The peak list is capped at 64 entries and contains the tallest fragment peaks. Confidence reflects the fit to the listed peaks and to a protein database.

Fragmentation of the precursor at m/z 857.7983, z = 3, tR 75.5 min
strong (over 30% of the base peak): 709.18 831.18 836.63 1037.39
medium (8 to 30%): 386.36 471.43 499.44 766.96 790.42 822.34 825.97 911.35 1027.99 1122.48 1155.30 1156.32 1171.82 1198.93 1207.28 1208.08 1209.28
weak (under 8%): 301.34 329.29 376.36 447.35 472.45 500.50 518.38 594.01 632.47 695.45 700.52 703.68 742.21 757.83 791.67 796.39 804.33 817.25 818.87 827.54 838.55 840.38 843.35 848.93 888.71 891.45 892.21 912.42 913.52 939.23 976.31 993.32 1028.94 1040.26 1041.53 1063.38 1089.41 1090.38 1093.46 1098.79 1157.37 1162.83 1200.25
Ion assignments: y1 (376.36) | y2 (447.35) | y3 (518.38) | y4 (632.47) | y6 (790.42) | y12^2 (709.18) | y14^2 (831.18) | y18^2 (1037.39) | y19^2 (1093.46) | y20^2 (1122.48) | b1 (329.29) | b2 (386.36) | b3 (499.44) | b5 (695.45) | b6 (796.39) | b7 (911.35) | b15^2 (891.45) | a3 (471.43) | y14-17^2 or y14-18^2 (822.34) | b18^2 or y18-18^2 (1027.99) | b3 isotope (500.50) | b7 isotope (912.42)
Leading candidate: (+229.16)-VGIPVTDEN(+0.98)GNRLGESANAAK(+229.16) (highly likely)
Elemental formula: C103[13C]8H185N29[15N]2O38 | Monoisotopic mass: 2570.3706 Da | Share of listed intensity explained: 59% | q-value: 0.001 | Species: Homo sapiens | Measured neutral mass: 2570.373 Da | Residues the ladder does not order: P4-V5, E8-N9, G10-E15, S16-A17

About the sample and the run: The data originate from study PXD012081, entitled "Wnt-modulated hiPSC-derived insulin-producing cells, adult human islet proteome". Sample origin: Homo sapiens. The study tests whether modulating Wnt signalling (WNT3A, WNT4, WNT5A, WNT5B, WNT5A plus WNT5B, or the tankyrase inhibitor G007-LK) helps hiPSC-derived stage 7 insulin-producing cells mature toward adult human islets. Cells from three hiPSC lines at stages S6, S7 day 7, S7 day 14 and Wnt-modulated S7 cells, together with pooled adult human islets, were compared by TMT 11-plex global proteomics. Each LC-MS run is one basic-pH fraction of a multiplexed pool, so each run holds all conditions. Sample details: run type: fraction series; material: hiPSC-derived pancreatic endocrine cells and adult pancreatic islets (mixed in TMT pool); extract: basic pH reversed-phase peptide fraction. Digestion: trypsin. The measurements used Orbitrap Fusion as the mass spectrometer and CID for fragmentation. MS2 resolution: low (0.5 m/z tolerance).